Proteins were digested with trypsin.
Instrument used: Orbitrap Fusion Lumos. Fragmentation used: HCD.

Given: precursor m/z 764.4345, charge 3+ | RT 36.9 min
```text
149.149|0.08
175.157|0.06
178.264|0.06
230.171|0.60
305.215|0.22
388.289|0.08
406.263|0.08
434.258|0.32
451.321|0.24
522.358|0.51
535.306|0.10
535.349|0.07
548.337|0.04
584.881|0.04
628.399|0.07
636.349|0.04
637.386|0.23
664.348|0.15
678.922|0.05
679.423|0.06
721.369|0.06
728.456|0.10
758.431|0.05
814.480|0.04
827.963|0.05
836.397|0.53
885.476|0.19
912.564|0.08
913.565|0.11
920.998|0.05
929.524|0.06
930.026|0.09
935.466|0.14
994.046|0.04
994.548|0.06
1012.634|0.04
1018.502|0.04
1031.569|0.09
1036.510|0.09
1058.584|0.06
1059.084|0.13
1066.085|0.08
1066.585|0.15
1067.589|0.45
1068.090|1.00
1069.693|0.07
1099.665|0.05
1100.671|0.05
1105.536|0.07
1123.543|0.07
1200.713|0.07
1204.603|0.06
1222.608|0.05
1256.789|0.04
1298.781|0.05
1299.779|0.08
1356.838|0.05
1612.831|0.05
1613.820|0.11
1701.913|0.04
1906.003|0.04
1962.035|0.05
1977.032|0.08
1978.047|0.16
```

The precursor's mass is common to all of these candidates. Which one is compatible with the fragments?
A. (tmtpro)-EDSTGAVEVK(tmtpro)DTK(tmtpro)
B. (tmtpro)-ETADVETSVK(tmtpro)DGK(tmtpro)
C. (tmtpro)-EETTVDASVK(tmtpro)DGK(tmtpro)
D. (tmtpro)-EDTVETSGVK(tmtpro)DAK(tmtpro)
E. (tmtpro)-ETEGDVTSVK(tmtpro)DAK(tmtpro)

(tmtpro)-ETEGDVTSVK(tmtpro)DAK(tmtpro), labeled E.

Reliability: very strong
What each peak is: 305.215 is tag ion | 406.263 is a1 | 434.258 is b1 | 451.321 is y1 | 522.358 is y2 | 535.306 is b2 | 535.349 is y4 2+ | 548.337 is internal K(tmtpro)D | 584.881 is y5 2+ | 628.399 is y6 2+ | 636.349 is a3 | 637.386 is y3 | 664.348 is b3 | 678.922 is y7 2+ | 679.423 is y7 2+ M+1 | 721.369 is b4 | 728.456 is y8 2+ | 758.431 is precursor-H2O 3+ | 814.480 is y10 2+ | 827.963 is b10 2+ | 836.397 is b5 | 885.476 is b11 2+ | 920.998 is b12 2+ | 929.524 is y12 2+ | 930.026 is y12 2+ M+1 | 935.466 is b6 | 1018.502 is b7-H2O | 1036.510 is b7 | 1069.693 is y4 | 1105.536 is b8-H2O | 1123.543 is b8 | 1204.603 is b9-H2O | 1222.608 is b9 | 1356.838 is y7